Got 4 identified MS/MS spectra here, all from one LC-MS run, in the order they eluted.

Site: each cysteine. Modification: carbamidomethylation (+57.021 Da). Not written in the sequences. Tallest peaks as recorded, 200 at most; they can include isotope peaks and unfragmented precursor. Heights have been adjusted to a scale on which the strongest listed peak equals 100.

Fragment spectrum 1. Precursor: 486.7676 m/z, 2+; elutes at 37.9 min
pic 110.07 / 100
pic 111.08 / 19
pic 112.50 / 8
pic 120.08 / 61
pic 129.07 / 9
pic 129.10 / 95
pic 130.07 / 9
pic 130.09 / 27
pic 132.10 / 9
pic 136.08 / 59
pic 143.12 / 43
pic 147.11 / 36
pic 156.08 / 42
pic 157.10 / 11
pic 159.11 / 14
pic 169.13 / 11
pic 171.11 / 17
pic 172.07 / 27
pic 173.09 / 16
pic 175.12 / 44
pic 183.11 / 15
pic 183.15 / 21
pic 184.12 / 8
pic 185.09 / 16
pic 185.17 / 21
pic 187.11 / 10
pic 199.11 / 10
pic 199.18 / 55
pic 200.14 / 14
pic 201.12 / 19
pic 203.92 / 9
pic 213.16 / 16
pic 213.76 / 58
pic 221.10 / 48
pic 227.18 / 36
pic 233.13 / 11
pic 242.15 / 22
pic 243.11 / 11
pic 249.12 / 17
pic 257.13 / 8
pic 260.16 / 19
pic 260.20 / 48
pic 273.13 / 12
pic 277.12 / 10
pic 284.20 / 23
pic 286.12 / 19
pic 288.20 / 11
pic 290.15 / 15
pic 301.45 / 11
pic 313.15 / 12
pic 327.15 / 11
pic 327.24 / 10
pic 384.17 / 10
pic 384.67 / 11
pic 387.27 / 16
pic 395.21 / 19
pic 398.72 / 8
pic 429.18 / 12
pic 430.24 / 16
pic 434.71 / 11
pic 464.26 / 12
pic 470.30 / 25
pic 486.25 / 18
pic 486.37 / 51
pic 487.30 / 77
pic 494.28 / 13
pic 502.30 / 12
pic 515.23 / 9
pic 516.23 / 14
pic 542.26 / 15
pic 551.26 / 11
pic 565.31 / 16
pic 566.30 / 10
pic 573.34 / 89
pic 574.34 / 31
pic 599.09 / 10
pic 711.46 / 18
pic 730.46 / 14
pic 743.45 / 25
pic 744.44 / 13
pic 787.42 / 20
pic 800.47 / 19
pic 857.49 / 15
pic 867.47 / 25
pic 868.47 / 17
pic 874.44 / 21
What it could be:
1. NGGGIADVLR with an M+1 precursor [0.99]
Calculated monoisotopic mass: 970.5196 Da
Matched intensity: 16%
Measured neutral mass: 971.521 Da (M+1 peak)
Residues the ladder does not order: none
Fragment matches:
  573.34 y_5
  175.12 y_1
  574.34 y_5 M+1
  172.07 b_2
  743.45 y_7
  286.12 b_4
  800.47 y_8
  387.27 y_3
  857.49 y_9
  744.44 y_7 M+1
  502.30 y_4
  288.20 y_2

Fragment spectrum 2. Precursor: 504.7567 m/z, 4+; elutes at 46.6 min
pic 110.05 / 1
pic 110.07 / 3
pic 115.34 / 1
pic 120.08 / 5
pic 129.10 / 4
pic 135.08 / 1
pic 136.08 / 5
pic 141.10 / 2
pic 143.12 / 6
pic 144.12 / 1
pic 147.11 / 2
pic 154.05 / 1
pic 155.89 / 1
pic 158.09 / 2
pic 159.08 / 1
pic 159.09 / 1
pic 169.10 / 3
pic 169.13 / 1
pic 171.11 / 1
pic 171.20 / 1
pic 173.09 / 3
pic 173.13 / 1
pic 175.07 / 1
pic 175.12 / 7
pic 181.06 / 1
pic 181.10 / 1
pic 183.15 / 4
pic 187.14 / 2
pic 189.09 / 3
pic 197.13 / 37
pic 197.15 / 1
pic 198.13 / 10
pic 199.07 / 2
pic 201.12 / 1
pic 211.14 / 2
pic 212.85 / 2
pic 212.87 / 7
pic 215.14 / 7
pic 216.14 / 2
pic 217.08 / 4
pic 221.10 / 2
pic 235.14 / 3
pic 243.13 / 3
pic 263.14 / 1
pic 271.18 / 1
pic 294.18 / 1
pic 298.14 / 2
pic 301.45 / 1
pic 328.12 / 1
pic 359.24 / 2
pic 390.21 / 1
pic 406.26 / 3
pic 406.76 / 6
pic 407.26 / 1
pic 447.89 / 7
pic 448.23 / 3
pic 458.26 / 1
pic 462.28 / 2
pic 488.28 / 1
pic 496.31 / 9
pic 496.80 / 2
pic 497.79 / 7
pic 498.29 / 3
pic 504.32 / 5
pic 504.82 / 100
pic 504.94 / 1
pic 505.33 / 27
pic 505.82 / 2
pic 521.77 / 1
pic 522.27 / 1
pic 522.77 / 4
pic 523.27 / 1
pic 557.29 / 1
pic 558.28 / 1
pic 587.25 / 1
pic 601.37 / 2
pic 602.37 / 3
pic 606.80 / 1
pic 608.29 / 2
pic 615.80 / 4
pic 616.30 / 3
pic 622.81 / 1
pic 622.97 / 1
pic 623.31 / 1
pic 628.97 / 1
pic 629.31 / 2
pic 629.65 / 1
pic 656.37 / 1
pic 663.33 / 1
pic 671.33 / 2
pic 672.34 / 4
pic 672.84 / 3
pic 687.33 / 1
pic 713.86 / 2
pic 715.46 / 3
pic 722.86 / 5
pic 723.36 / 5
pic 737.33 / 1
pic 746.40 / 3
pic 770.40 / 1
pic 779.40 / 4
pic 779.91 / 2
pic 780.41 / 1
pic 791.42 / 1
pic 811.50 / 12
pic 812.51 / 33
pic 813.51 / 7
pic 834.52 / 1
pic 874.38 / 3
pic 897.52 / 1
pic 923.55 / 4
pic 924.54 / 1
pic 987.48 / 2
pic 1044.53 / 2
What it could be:
1. LESELTIDKLHEW[Dioxidation]TNR [0.90]
Calculated monoisotopic mass: 2014.9960 Da
Matched intensity: 14%
Measured neutral mass: 2014.998 Da
Residues the ladder does not order: L1-E2, S3-E4, K9-L10, T14-N15
Fragment matches:
  215.14 a_2
  175.12 y_1
  722.86 y_11++
  723.36 y_11++ M+1
  672.34 y_10++
  779.40 y_12++
  615.80 y_9++
  243.13 b_2
  874.38 y_6
  110.07 immonium H
  672.84 y_10++ M+1
  616.30 y_9++ M+1
  713.86 y_11-H2O++
  779.91 y_12++ M+1
  158.09 y_1-NH3
  608.29 y_4
  216.14 a_2 M+1
  780.41 y_12++ M+2
  390.21 y_3
  770.40 y_12-H2O++
  737.33 y_5
  558.28 y_8++
  663.33 y_10-H2O++
  606.80 y_9-H2O++
  159.09 immonium W

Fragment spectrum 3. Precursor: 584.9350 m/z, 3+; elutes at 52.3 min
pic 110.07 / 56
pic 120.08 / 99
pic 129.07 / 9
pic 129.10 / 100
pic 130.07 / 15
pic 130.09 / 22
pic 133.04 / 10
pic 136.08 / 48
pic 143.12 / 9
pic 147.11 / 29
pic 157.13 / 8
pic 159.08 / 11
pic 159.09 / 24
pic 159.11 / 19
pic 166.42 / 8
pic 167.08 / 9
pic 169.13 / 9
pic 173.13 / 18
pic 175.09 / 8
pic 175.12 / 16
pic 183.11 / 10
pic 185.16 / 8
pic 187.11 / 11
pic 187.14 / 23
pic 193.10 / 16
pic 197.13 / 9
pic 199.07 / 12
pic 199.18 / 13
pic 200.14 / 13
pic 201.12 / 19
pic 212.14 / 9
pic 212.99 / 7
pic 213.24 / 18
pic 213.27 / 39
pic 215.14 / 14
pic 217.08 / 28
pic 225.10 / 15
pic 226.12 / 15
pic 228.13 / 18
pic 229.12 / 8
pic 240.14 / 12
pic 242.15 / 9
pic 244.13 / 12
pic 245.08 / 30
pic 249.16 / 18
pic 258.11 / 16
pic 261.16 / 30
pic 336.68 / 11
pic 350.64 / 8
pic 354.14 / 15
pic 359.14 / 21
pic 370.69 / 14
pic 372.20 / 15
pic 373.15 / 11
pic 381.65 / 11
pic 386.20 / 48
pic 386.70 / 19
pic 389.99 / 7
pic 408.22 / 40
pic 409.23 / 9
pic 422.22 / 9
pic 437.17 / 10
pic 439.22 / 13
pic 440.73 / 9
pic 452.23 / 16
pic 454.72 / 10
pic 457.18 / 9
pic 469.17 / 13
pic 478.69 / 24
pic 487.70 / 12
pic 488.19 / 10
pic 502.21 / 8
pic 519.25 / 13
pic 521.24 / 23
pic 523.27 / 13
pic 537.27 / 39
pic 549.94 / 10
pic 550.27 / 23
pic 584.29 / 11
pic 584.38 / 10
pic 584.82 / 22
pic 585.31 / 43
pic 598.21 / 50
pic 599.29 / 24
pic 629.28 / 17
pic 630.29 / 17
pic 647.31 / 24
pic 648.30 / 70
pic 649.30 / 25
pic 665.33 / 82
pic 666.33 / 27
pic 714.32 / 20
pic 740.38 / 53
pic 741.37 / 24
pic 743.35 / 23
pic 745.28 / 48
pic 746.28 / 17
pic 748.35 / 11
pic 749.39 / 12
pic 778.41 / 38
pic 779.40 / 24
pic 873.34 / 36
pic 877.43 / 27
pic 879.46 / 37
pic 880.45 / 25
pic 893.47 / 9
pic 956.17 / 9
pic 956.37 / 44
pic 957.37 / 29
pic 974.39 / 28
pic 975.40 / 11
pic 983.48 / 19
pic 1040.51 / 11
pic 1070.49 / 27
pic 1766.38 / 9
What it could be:
1. DESHEFQTLQEFNK with an M+1 precursor [0.99]
Calculated monoisotopic mass: 1750.7798 Da
Matched intensity: 50%
Measured neutral mass: 1751.783 Da (M+1 peak)
Residues the ladder does not order: D1-E2, S3-H4
Fragment matches:
  129.10 y_1-H2O
  120.08 immonium F
  665.33 y_5
  648.30 y_5-NH3
  110.07 immonium H
  598.21 b_5
  745.28 b_6
  956.37 b_8-H2O
  408.22 y_3
  537.27 y_4
  778.41 y_6
  879.46 y_7
  873.34 b_7
  261.16 y_2
  245.08 b_2
  147.11 y_1
  957.37 b_8-H2O M+1
  974.39 b_8
  217.08 a_2
  666.33 y_5 M+1
  649.30 y_5-NH3 M+1
  647.31 y_5-H2O
  478.69 b_8-H2O++
  187.14 int TL-CO
  130.09 y_1-NH3
  746.28 b_6 M+1
  258.11 int QE
  354.14 int ESH
  225.10 int SH
  215.14 int TL
  519.25 y_4-H2O
  469.17 b_4
  487.70 b_8++
  244.13 y_2-NH3
  373.15 b_6++
  488.19 b_8++ M+1
  437.17 b_7++
  197.13 int TL-H2O
  242.15 int LQ
  409.23 y_3 M+1

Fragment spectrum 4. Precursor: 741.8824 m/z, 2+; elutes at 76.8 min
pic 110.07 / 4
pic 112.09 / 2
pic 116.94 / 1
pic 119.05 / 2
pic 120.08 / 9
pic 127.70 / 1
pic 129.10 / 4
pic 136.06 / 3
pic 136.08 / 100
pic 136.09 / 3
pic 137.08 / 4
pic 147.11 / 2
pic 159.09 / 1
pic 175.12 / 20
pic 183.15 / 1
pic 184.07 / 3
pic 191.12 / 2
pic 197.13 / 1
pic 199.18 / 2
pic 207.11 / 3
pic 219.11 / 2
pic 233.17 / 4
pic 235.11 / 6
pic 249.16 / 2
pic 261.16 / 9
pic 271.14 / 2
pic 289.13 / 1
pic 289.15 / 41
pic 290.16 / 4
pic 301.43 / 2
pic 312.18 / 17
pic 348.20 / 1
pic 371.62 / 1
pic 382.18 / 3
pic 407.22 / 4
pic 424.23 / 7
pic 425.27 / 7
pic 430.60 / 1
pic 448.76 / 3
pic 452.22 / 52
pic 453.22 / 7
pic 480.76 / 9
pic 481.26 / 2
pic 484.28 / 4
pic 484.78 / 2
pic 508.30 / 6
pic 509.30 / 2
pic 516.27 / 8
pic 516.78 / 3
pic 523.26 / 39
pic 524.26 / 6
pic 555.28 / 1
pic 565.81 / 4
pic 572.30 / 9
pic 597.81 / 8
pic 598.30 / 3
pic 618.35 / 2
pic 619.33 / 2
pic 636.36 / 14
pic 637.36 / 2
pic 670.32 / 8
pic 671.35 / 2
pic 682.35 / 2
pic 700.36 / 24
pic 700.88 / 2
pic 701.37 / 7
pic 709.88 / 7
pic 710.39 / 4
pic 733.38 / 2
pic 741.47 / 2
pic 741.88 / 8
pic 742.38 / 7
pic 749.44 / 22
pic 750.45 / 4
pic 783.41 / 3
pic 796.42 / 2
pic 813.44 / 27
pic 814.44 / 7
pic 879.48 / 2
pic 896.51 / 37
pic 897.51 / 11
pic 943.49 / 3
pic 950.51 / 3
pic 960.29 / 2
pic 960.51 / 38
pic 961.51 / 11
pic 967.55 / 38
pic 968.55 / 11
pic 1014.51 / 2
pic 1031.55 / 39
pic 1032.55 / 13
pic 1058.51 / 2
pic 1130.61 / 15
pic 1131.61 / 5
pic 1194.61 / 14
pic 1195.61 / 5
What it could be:
1. [Formyl]-FLYAFLQM[Oxidation]LHR [0.90]
Calculated monoisotopic mass: 1481.7489 Da
Matched intensity: 91%
Measured neutral mass: 1481.750 Da
Residues the ladder does not order: F1-L2
Fragment matches:
  136.08 immonium Y
  452.22 b_3
  289.15 b_2
  1031.55 y_8
  523.26 b_4
  967.55 y_8-CH4SO
  960.51 y_7
  896.51 y_7-CH4SO
  813.44 y_6
  700.36 y_5
  749.44 y_6-CH4SO
  175.12 y_1
  312.18 y_2
  1130.61 y_9-CH4SO
  636.36 y_5-CH4SO
  1194.61 y_9
  1032.55 y_8 M+1
  961.51 y_7 M+1
  968.55 y_8-CH4SO M+1
  897.51 y_7-CH4SO M+1
  572.30 y_4
  120.08 immonium F
  480.76 y_7++
  261.16 a_2
  597.81 y_9++
  670.32 b_5
  516.27 y_8++
  701.37 y_5 M+1
  814.44 y_6 M+1
  424.23 a_3
  425.27 y_3
  453.22 b_3 M+1
  709.88 precursor-CH4SO++
  508.30 y_4-CH4SO
  524.26 b_4 M+1
  235.11 int YA
  1195.61 y_9 M+1
  1131.61 y_9-CH4SO M+1
  484.28 y_8-CH4SO++
  137.08 immonium Y M+1
  565.81 y_9-CH4SO++
  407.22 y_6++
  290.16 b_2 M+1
  710.39 precursor-CH4SO++ M+1
  110.07 immonium H
  750.45 y_6-CH4SO M+1
  382.18 int YAF
  783.41 b_6
  516.78 y_8++ M+1
  448.76 y_7-CH4SO++
  207.11 int YA-CO
  943.49 y_7-NH3
  733.38 precursor-NH3++
  1014.51 y_8-NH3
  481.26 y_7++ M+1
  1058.51 b_8
  796.42 y_6-NH3
  219.11 int AF
  637.36 y_5-CH4SO M+1
  509.30 y_4-CH4SO M+1
  191.12 int AF-CO
  484.78 y_8-CH4SO++ M+1
  271.14 b_2-H2O
  112.09 immonium R-NH3

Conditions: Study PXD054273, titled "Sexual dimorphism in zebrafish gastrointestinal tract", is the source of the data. Organism(s): Danio rerio. GI tract homogenized in 1% SDS with sonication; proteins run ~2 cm into 12% SDS-PAGE, in-gel reduction, alkylation and trypsin digestion; peptides extracted with formic acid/acetonitrile; label-free LC-MS/MS on Q Exactive HF. Sample details: material: gastrointestinal tract. Digestion enzyme: trypsin. Measured on Q Exactive HF (HCD).